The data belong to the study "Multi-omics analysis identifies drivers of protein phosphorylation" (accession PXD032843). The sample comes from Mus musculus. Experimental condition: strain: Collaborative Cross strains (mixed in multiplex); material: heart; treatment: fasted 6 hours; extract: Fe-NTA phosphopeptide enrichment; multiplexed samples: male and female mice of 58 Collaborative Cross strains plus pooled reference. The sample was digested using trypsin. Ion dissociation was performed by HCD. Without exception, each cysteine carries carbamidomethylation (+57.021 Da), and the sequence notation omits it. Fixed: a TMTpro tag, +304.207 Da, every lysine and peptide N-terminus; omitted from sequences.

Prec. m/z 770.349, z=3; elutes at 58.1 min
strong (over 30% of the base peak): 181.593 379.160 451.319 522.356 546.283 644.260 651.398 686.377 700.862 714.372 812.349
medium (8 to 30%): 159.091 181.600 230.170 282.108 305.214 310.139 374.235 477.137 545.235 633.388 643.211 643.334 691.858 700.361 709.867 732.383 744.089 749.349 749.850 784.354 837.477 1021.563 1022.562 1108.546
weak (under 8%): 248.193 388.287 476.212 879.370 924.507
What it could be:
1. S(+79.97)GDPAPPDS(+79.97)PSWEAK 99%
Molecular formula: C83[13C]14H149N19[15N]4O37P2
Bonds covered: 8 of 14
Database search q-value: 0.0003
Protein: Splicing factor, arginine/serine-rich 19 (Scaf1, Q5U4C3)
Protein's organism: Mus musculus
Peak assignments: y1+ (451.319), y2+ (522.356), y3+ (651.398), y4+ (837.477), y5+ (924.507), y6+ (1021.563), y10++ (749.349), b3+ (644.260), b5+ (812.349), y3-H2O+ (633.388), y10-H3PO4++ (700.361), b3-H3PO4+ (546.283), b4-H3PO4+ (643.334), b5-H3PO4+ (714.372), a5+ (784.354), int PPD (310.139), int PPDS(+79.97) (477.137), imm(W) (159.091), cleaved tag (305.214), y10++ isotope (749.850), y6+ isotope (1022.562)